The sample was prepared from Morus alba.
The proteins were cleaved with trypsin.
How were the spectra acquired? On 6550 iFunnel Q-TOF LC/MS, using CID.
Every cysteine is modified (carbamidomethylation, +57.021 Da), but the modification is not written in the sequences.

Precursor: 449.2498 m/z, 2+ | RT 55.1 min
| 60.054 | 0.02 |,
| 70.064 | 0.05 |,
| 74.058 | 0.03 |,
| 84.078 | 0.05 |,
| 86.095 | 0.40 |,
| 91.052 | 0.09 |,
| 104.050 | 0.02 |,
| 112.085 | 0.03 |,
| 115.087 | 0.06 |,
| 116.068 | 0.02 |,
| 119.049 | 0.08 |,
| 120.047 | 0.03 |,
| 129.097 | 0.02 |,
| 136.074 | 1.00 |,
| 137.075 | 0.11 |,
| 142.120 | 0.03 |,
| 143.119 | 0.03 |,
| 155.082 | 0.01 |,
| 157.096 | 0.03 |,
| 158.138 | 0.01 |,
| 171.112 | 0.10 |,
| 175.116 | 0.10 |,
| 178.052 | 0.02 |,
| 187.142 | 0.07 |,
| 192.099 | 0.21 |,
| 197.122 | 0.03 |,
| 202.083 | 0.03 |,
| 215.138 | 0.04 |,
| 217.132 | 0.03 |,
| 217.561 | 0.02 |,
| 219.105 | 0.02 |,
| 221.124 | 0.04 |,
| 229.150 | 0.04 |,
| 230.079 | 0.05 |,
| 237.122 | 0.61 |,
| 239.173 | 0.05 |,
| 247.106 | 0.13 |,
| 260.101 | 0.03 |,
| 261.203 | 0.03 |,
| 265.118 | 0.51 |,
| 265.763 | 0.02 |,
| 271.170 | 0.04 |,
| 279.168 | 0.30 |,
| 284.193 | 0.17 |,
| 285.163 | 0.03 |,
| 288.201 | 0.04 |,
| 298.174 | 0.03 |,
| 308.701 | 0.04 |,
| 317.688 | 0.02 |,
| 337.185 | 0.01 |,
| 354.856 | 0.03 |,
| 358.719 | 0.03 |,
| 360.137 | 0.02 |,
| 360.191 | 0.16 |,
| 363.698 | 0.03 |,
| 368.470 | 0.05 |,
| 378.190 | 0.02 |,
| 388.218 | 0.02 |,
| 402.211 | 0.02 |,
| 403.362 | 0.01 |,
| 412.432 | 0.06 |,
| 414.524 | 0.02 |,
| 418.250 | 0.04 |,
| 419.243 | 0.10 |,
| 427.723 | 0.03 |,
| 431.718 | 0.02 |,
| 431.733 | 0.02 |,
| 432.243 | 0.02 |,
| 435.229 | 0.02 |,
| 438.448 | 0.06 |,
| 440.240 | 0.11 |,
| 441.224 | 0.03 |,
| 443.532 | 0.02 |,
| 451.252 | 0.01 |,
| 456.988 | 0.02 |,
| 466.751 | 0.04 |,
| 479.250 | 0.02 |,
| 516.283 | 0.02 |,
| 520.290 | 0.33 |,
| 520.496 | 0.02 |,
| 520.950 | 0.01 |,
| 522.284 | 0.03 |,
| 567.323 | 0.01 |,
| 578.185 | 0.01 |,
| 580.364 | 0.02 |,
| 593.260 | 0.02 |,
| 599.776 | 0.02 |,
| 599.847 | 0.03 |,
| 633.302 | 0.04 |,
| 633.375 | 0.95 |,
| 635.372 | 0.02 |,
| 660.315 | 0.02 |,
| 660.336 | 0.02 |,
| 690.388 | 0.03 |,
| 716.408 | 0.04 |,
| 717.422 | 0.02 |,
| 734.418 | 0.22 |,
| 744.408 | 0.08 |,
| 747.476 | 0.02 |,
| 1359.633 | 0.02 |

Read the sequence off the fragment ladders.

The precursor appears at m/z 449.2498 with charge 2+; its neutral mass is 896.485 Da.

The y series is read from the C-terminus and starts from water plus a proton (19.018):
y1 175.116: +156.098 = R
y2 288.201: +113.085 = L/I
y3 419.243: +131.042 = M
y4 520.290: +101.047 = T
y5 633.375: +113.085 = L/I
y6 734.418: +101.043 = T
From the final y ion to the full peptide (MH+): 163.07 = Y

From a start of one proton (1.007), the b ions read from the N-terminal end:
b2 265.118: +264.111 = perhaps T + Y (order unknown)
b4 479.250: +214.132 = perhaps L/I + T (order unknown)
From the last b ion up to MH+ less water: 400.23 = residues left unassigned

Peptide match YTLTMLR; calc. mass 896.479 Da. Caveat: nothing in these steps tells L from I.

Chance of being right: 0.99
Matched peaks: imm. L/I 86.10, imm. M 104.05, imm. Y 136.07, y1 175.12, internal TL 215.14, a2 237.12, b2-H2O 247.11, b2 265.12, y2 288.20, b3-H2O 360.19, y3-NH3 402.21, y3 419.24, prec-H2O 2+ 440.24, a4 451.25, b4 479.25, y4 520.29, y5 633.38, y6-H2O 716.41, y6 734.42